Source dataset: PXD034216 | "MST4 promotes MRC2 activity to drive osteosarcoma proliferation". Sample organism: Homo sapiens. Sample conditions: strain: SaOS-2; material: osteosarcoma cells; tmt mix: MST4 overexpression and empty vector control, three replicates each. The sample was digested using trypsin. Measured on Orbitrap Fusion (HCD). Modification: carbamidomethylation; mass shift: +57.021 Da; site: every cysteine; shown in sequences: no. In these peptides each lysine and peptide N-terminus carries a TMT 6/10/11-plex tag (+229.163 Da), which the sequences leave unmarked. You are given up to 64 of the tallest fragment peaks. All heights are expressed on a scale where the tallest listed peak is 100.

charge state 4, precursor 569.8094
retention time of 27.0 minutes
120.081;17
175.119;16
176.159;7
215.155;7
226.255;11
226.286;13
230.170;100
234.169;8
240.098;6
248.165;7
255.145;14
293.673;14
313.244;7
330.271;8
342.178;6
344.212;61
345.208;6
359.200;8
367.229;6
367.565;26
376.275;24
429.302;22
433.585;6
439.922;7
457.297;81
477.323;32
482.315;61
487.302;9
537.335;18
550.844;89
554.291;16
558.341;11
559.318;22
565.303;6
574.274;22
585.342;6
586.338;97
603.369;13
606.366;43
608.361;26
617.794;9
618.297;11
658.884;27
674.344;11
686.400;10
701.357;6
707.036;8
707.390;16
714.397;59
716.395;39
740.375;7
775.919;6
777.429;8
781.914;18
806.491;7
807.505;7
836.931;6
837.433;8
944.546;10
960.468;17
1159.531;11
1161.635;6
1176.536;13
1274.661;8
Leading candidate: NIEQMDTDHKETK
Assignment confidence: very strong
Alternatives: none
Modified residues: only the fixed ones; Explained intensity: 69%; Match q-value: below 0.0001; From protein: Thyroid receptor-interacting protein 11 (TRIP11, Q15643); Species: Homo sapiens; Measured neutral mass: 2275.208 Da
Explained peaks: tag ion at 230.170, b1 at 344.212, y5 3+ at 367.565, y1 at 376.275, a2 at 429.302, b2 at 457.297, y2 at 477.323, y4 2+ at 482.315, y5 2+ at 550.844, a3 at 558.341, prec-H2O 4+ at 565.303, b3 at 586.338, y3 at 606.366, y6 2+ at 608.361, y7 2+ at 658.884, a4 at 686.400, y8-H2O 2+ at 707.390, b4 at 714.397, y8 2+ at 716.395, y9 2+ at 781.914, y10-H2O 2+ at 836.931, y10-NH3 2+ at 837.433, b6 at 960.468, b8 at 1176.536